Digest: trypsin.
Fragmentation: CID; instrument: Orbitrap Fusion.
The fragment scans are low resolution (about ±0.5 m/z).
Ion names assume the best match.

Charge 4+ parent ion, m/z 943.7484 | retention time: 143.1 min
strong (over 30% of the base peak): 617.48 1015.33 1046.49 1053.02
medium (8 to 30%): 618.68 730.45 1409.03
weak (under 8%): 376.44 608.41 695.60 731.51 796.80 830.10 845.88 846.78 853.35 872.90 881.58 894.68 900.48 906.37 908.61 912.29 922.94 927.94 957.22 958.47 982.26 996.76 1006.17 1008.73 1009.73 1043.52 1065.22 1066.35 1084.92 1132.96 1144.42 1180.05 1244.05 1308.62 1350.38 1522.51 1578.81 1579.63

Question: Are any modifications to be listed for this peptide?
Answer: Yes. To be listed: a TMT 6/10/11-plex tag on the N-terminus, a TMT 6/10/11-plex tag on K7 and a TMT 6/10/11-plex tag on K30.

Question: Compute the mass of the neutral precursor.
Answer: From (m/z − 1.00728) × 4 we get 3770.964 Da.

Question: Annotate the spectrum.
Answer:
617.48	y4
618.68	y4 isotope
730.45	y5
731.51	y5 isotope
881.58	b13 2+
996.76	b15 2+
1046.49	b16 2+
1144.42	b18 2+
1180.05	b19 2+
1244.05	b20 2+
1308.62	b21 2+

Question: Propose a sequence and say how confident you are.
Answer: (+229.16)-LDEDSGK(+229.16)ADSDVADDVPVAQETVQVIPGSK(+229.16)
P(correct): 0.99

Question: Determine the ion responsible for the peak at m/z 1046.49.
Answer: The ion at m/z 1046.49 is b16 2+, corresponding to the first 16 residues (LDEDSGKADSDVADDV), charge 2+.

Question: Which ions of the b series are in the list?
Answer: b13, b15, b16, b18, b19, b20 and b21.